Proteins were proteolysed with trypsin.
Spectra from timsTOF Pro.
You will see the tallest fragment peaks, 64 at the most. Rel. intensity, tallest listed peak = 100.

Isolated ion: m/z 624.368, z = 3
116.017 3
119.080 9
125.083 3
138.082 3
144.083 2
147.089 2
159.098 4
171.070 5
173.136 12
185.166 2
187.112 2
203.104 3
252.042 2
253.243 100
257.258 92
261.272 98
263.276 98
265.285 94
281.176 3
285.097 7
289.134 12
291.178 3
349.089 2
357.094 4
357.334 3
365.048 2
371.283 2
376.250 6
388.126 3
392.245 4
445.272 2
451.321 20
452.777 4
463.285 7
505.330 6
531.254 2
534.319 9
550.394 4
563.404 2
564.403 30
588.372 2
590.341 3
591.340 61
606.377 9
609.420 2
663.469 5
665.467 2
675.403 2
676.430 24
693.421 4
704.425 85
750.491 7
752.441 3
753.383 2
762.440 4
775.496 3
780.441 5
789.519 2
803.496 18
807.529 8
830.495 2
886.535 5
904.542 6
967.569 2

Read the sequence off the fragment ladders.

The precursor's neutral mass is 1870.082 Da, given m/z 624.368 and charge 3+.

y-ion series, C-terminus onward, starting at 19.018 (water plus a proton):
y1 451.321: +432.303 = K(+304.21)
y2 564.403: +113.082 = L/I
y3 663.469: +99.066 = V
y4 750.491: +87.022 = S
y5 807.529: +57.038 = G
y6 967.569: +160.040 = C(+57.02)
From the last y ion to the whole peptide (MH+): 903.52 = residues left unassigned

b ions read from the N-terminal end; the starting point is a proton (1.007):
b1 376.250: +375.243 = A with the terminal +304.21
b2 463.285: +87.035 = S
b3 534.319: +71.034 = A
b4 591.340: +57.021 = G
b5 704.425: +113.085 = L/I
b6 803.496: +99.071 = V
b7 904.542: +101.046 = T

So the match is [TMTpro]-ASAGLVTC[Carbamidomethyl]GSVLK[TMTpro], and its mass works out to 1870.084 Da. The ladders do not distinguish L from I.

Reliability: 99%
Assignments: {"b1": 376.250, "b2-H2O": 445.272, "y1": 451.321, "b2": 463.285, "b3": 534.319, "y2": 564.403, "b4": 591.340, "y3": 663.469, "a5": 676.430, "b5": 704.425, "y4": 750.491, "a6": 775.496, "y5-H2O": 789.519, "b6": 803.496, "y5": 807.529, "b7-H2O": 886.535, "b7": 904.542, "y6": 967.569}